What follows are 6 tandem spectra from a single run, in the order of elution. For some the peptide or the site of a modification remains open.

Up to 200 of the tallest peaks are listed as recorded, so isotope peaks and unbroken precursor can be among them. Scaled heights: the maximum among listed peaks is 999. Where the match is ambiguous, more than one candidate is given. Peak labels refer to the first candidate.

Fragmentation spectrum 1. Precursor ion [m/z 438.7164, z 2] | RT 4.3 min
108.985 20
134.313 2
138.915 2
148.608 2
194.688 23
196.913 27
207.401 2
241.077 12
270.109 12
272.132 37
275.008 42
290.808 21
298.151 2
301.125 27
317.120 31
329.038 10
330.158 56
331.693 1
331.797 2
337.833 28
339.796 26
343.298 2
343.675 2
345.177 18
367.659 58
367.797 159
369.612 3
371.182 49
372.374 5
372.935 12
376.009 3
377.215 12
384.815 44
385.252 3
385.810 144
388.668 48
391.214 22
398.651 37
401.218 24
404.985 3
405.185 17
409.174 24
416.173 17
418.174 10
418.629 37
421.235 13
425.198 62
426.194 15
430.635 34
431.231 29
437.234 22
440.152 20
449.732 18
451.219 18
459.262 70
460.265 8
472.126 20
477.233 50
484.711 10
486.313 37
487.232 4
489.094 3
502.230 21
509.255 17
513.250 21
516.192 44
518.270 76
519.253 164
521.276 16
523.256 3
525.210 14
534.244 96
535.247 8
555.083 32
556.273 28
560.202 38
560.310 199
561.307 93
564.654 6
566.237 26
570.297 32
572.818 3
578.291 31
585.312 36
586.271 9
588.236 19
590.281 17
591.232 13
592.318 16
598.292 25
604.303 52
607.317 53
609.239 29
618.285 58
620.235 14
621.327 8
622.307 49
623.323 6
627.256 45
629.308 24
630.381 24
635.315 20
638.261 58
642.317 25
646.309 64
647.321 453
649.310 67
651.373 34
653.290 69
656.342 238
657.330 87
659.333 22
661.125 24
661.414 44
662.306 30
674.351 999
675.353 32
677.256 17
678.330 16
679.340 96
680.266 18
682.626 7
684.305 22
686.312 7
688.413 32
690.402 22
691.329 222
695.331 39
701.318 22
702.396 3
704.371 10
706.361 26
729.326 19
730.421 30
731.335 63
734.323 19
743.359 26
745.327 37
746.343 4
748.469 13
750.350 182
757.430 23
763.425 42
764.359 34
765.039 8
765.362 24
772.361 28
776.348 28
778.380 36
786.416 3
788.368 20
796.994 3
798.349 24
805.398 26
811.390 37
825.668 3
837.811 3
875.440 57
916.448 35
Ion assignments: {"418.174": "b4", "459.262": "y4", "460.265": "y4 isotope", "513.250": "b5-H2O", "560.310": "y5", "656.342": "y6-H2O", "657.330": "y6-NH3", "674.351": "y6", "675.353": "y6 isotope", "684.305": "b7-H2O", "788.368": "y7-NH3", "805.398": "y7"}
Top candidate: AMNTLNGR
Estimated probability: 70%
Runners-up: none found

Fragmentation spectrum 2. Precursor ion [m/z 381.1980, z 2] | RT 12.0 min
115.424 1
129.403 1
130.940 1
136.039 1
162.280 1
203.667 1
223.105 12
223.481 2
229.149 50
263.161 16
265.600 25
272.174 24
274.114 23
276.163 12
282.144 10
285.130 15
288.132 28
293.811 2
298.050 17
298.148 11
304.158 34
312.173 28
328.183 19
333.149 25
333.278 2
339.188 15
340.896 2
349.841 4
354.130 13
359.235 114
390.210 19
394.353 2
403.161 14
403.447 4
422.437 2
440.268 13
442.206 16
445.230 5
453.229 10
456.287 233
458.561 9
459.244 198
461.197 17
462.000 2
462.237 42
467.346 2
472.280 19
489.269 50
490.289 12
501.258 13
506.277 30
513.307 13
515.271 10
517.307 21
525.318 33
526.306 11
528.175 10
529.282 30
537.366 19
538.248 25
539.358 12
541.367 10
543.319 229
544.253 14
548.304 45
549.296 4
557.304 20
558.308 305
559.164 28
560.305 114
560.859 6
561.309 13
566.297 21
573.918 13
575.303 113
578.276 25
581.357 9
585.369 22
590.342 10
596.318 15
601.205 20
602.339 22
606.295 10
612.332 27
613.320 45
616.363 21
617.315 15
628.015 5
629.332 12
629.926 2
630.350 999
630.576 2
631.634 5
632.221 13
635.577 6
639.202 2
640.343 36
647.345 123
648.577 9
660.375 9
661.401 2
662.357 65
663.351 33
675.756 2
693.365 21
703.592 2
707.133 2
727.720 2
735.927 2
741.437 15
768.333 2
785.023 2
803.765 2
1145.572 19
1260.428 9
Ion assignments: {"263.161": "y5-H2O(2+)", "359.235": "y3", "403.161": "b4", "456.287": "y4", "543.319": "y5", "612.332": "y6-H2O", "613.320": "y6-NH3", "630.350": "y6"}
Top candidate: MSSPLAR
Estimated probability: 75%
Runners-up: none found

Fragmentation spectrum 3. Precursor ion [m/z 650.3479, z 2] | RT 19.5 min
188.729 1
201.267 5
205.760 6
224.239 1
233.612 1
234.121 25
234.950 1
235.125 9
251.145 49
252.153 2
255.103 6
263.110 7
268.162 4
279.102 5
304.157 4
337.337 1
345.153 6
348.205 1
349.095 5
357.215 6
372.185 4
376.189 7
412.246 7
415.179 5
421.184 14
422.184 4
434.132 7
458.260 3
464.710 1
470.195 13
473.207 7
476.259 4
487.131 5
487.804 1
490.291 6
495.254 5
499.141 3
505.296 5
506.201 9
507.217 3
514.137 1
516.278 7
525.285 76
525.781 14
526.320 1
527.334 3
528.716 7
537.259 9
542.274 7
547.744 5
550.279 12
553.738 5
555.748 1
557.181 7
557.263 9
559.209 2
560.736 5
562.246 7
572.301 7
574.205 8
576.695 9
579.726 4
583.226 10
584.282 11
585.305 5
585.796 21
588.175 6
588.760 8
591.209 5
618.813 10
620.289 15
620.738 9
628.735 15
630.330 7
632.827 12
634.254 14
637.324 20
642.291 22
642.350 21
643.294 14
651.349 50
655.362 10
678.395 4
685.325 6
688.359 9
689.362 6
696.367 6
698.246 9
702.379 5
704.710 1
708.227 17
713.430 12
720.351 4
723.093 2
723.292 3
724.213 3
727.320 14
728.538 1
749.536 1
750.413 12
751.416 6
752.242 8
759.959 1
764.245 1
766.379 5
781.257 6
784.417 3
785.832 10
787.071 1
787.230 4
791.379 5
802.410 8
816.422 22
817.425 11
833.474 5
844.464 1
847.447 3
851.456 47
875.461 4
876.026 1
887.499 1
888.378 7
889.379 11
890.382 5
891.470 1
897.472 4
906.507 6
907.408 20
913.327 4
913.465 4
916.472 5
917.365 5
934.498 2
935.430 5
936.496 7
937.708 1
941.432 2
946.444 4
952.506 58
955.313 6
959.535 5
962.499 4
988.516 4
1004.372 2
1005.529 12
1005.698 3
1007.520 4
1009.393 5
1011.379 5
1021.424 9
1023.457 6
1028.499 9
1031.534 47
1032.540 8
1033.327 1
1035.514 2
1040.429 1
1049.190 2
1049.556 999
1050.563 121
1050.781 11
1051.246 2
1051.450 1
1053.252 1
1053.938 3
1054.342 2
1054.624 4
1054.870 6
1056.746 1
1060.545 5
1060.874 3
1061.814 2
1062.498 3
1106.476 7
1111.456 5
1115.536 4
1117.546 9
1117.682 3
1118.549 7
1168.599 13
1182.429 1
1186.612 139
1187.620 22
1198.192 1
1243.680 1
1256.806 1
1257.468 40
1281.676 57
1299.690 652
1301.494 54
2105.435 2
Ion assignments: {"251.145": "b2", "348.205": "b3", "507.217": "y4-NH3", "516.278": "y9-H2O(2+)", "525.285": "y9(2+)", "526.320": "int(PTTII)", "585.305": "y10-NH3(2+)", "637.324": "y5", "655.362": "int(PTTIIE)", "750.413": "y6", "751.416": "y6 isotope", "851.456": "y7", "887.499": "b8-H2O", "934.498": "y8-H2O", "952.506": "y8", "1031.534": "y9-H2O", "1032.540": "y9-H2O isotope", "1049.556": "y9", "1050.563": "y9 isotope", "1168.599": "y10-H2O", "1186.612": "y10", "1187.620": "y10 isotope", "1299.690": "precursor"}
Top candidate: IHPTTIIEGYR
Estimated probability: 99%
Runners-up: none found
Mods: none | Matched intensity: 66% | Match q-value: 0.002 | Protein's organism: Periconia digitata

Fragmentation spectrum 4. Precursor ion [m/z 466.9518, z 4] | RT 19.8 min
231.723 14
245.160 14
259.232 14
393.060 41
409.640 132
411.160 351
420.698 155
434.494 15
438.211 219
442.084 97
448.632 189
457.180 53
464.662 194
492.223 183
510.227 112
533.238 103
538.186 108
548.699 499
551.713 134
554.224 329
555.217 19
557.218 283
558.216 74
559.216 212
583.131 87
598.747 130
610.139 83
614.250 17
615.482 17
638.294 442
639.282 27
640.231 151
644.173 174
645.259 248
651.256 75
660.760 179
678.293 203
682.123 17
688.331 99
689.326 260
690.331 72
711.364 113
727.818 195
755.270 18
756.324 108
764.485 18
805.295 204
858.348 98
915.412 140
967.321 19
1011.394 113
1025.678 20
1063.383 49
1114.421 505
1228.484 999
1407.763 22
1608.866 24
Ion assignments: nothing assigned
Top candidate: unassigned

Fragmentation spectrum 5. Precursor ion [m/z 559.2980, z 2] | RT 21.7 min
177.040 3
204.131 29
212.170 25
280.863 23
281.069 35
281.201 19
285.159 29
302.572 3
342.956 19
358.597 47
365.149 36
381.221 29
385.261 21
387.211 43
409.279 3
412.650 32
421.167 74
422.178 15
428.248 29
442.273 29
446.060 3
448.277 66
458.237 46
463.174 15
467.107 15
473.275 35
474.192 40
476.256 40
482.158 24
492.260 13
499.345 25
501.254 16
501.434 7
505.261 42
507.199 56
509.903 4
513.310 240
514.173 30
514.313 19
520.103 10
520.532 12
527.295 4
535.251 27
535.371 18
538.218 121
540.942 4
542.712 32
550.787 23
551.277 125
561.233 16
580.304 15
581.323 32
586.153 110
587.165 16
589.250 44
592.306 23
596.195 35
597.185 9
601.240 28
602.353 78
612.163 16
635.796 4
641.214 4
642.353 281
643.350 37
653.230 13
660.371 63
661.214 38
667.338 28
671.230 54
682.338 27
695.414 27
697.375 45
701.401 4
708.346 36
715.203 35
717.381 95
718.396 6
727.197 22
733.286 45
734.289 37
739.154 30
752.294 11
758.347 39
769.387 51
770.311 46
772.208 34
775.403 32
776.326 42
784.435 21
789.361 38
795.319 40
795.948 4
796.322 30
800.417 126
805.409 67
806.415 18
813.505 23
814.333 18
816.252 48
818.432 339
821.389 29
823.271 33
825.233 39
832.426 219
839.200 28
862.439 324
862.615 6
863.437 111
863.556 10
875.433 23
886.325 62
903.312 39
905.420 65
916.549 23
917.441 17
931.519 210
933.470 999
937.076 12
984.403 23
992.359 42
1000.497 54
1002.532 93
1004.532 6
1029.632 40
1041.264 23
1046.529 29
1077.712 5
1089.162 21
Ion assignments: nothing assigned
Top candidate: no reliable match

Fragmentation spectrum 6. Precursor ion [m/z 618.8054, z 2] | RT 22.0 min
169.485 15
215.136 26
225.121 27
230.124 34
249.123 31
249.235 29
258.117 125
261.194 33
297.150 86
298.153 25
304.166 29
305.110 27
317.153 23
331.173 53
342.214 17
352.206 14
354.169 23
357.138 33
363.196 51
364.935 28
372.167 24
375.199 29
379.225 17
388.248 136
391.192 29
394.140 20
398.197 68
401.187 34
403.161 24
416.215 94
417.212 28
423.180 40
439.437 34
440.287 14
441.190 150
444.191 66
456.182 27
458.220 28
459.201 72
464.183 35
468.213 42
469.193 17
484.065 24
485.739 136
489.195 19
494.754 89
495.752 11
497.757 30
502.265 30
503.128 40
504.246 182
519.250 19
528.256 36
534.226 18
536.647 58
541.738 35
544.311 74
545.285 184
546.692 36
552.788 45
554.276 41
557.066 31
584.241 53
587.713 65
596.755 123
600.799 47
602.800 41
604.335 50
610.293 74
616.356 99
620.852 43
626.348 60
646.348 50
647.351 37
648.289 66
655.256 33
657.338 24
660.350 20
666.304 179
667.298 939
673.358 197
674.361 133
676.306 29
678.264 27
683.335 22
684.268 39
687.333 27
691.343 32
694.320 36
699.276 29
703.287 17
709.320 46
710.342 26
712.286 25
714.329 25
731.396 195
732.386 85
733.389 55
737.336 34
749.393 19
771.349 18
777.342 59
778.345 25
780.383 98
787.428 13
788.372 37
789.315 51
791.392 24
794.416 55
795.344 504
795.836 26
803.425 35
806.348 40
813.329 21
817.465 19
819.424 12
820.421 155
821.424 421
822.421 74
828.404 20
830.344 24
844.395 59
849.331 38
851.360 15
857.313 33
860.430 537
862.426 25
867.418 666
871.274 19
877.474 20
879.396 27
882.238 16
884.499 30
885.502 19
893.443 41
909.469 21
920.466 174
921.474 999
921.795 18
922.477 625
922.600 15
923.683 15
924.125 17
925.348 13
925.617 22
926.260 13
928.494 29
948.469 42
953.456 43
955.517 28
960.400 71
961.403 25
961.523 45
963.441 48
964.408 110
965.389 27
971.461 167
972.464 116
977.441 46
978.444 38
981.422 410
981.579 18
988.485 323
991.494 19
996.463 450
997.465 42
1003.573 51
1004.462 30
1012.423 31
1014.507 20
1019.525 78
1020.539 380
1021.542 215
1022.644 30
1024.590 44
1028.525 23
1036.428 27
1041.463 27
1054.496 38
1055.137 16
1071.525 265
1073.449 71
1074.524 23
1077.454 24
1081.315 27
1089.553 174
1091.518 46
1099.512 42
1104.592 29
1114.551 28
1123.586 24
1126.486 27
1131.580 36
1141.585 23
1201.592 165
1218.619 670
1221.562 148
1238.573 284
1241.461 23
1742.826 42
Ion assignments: {"249.123": "b2", "388.248": "y4", "485.739": "y9-H2O(2+)", "489.195": "b4-NH3", "494.754": "y9(2+)", "545.285": "y10(2+)", "610.293": "precursor-NH3(2+)", "616.356": "y6", "731.396": "y7", "860.430": "y8", "960.400": "b9-NH3", "961.403": "b9-NH3 isotope", "971.461": "y9-NH3", "972.464": "y9-NH3 isotope", "988.485": "y9", "1071.525": "y10-H2O", "1089.553": "y10"}
Top candidate: FTQEDIDAGIK
Estimated probability: 75%
Runners-up: none found
Probably co-isolated: ELESIYEAER [z=2] - y3 375.199, y6 780.383, y7 867.418, y8 996.463

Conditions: Sample: Periconia digitata. The sample: strain: Y3 (CNCM I-4278); material: mycelium. Proteolysis was carried out with trypsin. The instrument used was timsTOF Pro.